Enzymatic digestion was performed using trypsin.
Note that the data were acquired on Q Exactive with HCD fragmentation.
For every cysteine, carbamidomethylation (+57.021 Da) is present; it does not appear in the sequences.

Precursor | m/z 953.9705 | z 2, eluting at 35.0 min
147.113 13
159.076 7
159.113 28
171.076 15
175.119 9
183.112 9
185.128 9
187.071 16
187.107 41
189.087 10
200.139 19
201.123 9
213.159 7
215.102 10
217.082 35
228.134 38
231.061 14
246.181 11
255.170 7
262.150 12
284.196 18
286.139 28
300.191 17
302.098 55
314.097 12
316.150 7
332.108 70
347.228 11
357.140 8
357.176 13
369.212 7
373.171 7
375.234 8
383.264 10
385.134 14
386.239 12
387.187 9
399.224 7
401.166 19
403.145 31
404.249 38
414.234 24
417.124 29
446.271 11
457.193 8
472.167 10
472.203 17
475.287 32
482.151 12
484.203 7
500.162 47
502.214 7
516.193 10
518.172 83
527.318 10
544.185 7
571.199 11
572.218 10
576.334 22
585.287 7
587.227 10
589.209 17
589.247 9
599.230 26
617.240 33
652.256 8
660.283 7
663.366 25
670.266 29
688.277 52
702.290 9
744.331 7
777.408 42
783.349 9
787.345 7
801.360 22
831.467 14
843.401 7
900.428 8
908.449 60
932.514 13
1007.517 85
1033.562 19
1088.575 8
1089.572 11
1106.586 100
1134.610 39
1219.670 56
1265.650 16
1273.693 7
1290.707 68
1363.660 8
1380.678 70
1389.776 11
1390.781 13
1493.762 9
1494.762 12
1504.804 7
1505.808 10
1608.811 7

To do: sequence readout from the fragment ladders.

Precursor (2+) at m/z 953.9705: neutral mass 1905.926 Da.

y-ion ladder, read starting at the C-terminus, from H2O plus a proton (19.018):
y1 147.113: +128.095 = K
y2 246.181: +99.068 = V
y3 347.228: +101.047 = T
y4 404.249: +57.021 = G
y5 475.287: +71.038 = A
y6 576.334: +101.047 = T
y7 663.366: +87.032 = S
y8 777.408: +114.042 = N
y9 908.449: +131.041 = M
y10 1007.517: +99.068 = V
y11 1106.586: +99.069 = V
y12 1219.670: +113.084 = L/I
y13 1290.707: +71.037 = A
y14 1389.776: +99.069 = V
y15 1504.804: +115.028 = D
From the last y ion up to MH+: 402.13 = an unresolved gap

Reading from the N-terminal end, the b series starts at a proton (1.007):
b2 217.082: +216.075 = a mass that would fit D + T, or E + S
b3 332.108: +115.026 = D
b4 403.145: +71.037 = A
b5 518.172: +115.027 = D
b6 617.240: +99.068 = V
b7 688.277: +71.037 = A
b8 801.360: +113.083 = L/I
b9 900.428: +99.068 = V

Result: [216.075 Da]DADVALVVMNSTAGTVK, incomplete where a mass is shown. I and L are not distinguished.

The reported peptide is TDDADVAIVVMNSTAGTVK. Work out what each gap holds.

- TD: calculated 216.075, observed 216.075
The whole peptide comes to 1905.935 Da, against 1905.926 measured.

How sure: 99%
Peak assignments: 147.11 (y(1)); 159.08 (int GT); 183.11 (int TV-H2O); 185.13 (int AI); 187.07 (int DA); 187.11 (int DV-CO); 189.09 (a(2)); 201.12 (int TV); 213.16 (int IV); 215.10 (int DV); 217.08 (b(2)); 231.06 (int DD); 246.18 (y(2)); 284.20 (int VAI); 286.14 (int ADV); 302.10 (int DDA); 314.10 (b(3)-H2O); 332.11 (b(3)); 347.23 (y(3)); 357.18 (int ADVA); 383.26 (int VAIV); 385.13 (b(4)-H2O); 386.24 (y(4)-H2O); 399.22 (int DVAI); 401.17 (int DADV); 403.15 (b(4)); 404.25 (y(4)); 417.12 (int DDAD); 475.29 (y(5)); 500.16 (b(5)-H2O); 518.17 (b(5)); 576.33 (y(6)); 589.25 (a(6)); 599.23 (b(6)-H2O); 617.24 (b(6)); 660.28 (a(7)); 663.37 (y(7)); 670.27 (b(7)-H2O); 688.28 (b(7)); 777.41 (y(8)); 783.35 (b(8)-H2O); 801.36 (b(8)); 900.43 (b(9)); 908.45 (y(9)); 1007.52 (y(10)); 1088.58 (y(11)-H2O); 1106.59 (y(11)); 1219.67 (y(12)); 1290.71 (y(13)); 1389.78 (y(14)); 1390.78 (y(14) 13C); 1504.80 (y(15)); 1505.81 (y(15) 13C)